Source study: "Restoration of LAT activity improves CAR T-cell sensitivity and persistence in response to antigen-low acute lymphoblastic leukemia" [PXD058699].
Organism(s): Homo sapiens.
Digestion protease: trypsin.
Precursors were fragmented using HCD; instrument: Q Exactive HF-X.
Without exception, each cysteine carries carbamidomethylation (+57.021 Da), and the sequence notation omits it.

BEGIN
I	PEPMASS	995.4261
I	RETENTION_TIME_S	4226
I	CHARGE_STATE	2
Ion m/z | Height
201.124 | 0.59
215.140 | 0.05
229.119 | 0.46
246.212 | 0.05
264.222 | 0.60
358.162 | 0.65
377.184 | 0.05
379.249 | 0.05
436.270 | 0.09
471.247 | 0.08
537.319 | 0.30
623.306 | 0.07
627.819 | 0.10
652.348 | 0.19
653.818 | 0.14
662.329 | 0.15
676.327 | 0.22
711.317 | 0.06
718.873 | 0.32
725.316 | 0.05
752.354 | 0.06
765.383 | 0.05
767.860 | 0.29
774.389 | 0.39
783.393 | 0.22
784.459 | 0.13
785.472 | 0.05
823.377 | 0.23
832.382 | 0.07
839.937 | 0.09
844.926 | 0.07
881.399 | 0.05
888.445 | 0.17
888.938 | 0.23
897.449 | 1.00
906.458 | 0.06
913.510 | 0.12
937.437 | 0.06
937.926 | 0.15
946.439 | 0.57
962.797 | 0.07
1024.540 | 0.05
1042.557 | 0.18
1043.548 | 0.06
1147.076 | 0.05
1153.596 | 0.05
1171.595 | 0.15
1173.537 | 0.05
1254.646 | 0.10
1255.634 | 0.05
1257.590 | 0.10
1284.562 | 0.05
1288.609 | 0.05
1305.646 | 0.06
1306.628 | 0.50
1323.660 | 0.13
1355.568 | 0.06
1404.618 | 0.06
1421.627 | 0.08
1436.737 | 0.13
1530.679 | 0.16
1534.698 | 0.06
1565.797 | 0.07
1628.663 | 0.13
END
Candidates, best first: {"DIEIS(+79.97)T(+79.97)EEEK(+4.03)DTGDLK(+4.03)": "99%"}
Explained intensity: 47% | Bonds covered: 12 of 15 | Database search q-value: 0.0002 | From protein: La-related protein 7 (LARP7, Q4G0J3) | Residues: 333-348 | Protein's organism: Homo sapiens | Observed mass: 1988.838 Da | Order not shown by the fragments: D1-I2, S5-T6, L15-K16
Identified fragments: 264.222 = y2, 379.249 = y3, 436.270 = y4, 537.319 = y5, 652.348 = y6, 784.459 = y7, 913.510 = y8, 1042.557 = y9, 1171.595 = y10, 229.119 = b2, 358.162 = b3, 471.247 = b4, 246.212 = y2-H2O, 1024.540 = y9-H2O, 627.819 = y11-H3PO4++, 1421.627 = y12-H3PO4, 711.317 = y12-H3PO4++, 767.860 = y13-H3PO4++, 832.382 = y14-H3PO4++, 1355.568 = b11-H3PO4, 1628.663 = b14-H3PO4, 201.124 = a2, 946.439 = prec-H3PO4++